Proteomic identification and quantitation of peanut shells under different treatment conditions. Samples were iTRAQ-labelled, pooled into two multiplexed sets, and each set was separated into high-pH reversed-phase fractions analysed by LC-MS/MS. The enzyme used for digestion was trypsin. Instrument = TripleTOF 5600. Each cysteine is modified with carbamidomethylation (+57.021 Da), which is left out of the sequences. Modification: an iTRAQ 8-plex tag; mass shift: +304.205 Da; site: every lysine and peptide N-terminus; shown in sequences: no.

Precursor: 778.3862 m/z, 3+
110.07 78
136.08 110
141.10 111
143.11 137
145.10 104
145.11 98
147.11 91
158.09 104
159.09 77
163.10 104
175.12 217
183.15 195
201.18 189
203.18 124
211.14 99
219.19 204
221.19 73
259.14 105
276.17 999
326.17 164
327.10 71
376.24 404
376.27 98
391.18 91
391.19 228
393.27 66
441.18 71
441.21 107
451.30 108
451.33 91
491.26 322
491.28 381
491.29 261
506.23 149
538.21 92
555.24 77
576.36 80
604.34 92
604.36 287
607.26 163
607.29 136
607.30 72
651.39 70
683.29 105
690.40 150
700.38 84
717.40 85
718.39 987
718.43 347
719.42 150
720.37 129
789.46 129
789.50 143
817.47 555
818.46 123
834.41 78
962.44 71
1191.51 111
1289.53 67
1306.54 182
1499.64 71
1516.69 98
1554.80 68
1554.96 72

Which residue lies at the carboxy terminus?
R = arginine.

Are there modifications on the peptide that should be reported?
No, none.

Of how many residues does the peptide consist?
Its length is 18 residues.

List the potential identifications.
{"ADLNVPLDDNQNITDDTR": "secure, 99%"}

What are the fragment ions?
158.09 y1-NH3 | 175.12 y1 | 211.14 int. PL | 259.14 y2-NH3 | 276.17 y2 | 326.17 int. PLD | 376.24 b1 | 391.19 y3 | 491.28 b2 | 506.23 y4 | 576.36 a3 | 604.36 b3 | 607.26 y5 | 718.39 b4 | 720.37 y6 | 817.47 b5 | 834.41 y7 | 962.44 y8 | 1191.51 y10 | 1289.53 y11-NH3 | 1306.54 y11 | 1499.64 y13-NH3 | 1516.69 y13